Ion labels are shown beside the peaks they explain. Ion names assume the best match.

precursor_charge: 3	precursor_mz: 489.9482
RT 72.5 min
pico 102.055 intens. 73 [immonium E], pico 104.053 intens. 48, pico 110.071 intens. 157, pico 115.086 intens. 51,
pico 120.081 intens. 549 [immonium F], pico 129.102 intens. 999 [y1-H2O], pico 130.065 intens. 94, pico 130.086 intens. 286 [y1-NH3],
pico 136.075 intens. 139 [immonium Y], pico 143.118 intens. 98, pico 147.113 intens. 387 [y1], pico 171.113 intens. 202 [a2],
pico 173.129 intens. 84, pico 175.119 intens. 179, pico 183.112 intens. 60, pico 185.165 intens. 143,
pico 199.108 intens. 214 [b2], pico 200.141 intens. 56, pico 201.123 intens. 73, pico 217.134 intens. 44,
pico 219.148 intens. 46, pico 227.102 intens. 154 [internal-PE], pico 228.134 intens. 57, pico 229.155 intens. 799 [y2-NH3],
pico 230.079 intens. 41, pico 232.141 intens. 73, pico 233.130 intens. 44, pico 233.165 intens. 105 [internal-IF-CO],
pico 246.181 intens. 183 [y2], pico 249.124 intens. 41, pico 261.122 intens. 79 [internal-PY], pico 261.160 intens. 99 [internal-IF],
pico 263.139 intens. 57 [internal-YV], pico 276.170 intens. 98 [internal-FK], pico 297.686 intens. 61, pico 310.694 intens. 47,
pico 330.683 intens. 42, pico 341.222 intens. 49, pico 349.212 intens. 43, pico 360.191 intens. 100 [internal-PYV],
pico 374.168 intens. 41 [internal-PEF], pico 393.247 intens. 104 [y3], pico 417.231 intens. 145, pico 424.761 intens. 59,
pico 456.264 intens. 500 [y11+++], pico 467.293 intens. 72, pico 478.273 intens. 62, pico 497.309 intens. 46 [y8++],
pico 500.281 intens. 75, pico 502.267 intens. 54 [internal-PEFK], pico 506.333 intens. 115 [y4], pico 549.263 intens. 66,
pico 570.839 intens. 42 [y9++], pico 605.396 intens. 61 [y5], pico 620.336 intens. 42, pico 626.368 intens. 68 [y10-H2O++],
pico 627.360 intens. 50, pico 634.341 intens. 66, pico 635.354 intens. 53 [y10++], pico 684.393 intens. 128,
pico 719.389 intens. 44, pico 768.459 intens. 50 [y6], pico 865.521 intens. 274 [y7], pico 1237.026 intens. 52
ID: TPEFKPYVIFVK, very strong, 99%
Modifications: none
Precursor mass error: +3.7 ppm
Matched intensity: 70%
Organism: Mus musculus
Order not shown by the fragments: none

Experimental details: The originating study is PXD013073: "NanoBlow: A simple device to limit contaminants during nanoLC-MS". Sample source (organism): Mus musculus. Proteins were subjected to digestion with trypsin. Which instrument and fragmentation? Q Exactive and HCD.